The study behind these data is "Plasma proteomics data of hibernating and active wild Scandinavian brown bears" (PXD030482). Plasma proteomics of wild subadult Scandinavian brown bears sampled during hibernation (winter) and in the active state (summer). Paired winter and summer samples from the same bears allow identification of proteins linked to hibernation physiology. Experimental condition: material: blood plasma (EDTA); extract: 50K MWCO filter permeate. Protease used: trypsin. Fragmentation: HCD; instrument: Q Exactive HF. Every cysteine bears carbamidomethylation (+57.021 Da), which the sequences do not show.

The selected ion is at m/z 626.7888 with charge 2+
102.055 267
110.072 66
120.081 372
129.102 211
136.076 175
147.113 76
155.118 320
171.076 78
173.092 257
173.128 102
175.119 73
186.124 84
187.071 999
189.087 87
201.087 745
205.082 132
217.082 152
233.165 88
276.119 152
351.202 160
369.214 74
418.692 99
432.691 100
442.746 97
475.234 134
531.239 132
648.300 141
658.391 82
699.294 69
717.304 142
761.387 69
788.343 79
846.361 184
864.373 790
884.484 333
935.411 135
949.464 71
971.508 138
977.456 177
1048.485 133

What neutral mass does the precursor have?
Evaluating 2 × (m/z − 1.00728) gives 1251.563 Da.

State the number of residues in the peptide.
It has 12 residues.

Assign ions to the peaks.
y2 +EG	205.08
y3 +A	276.12
b2 +TD	217.08
b5 +GKE	531.24
b7 +GE	717.30
b8 +F	864.37
b8(2+)	432.69
b9 +I	977.46
b10 +A	1048.49
y2-H2O	187.07
b7-H2O	699.29
b8-H2O	846.36
a2	189.09
a9	949.46
int. AE-CO	173.09
int. GK	186.12
int. AE	201.09
immonium E	102.06
immonium F	120.08

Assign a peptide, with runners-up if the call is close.
TDGKEGEFIAEG
Probability correct: 99%

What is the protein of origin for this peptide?
Fibrinogen alpha chain (FGA, Q7M3I7), residues 1 to 12; it is shared, with other genes numbering 1.

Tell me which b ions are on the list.
b2, b5, b7, b8, b9 and b10.

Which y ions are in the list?
y2 and y3.

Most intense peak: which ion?
At m/z 187.071: y2-H2O, corresponding to the last 2 residues (EG), charge 1+ after loss of water.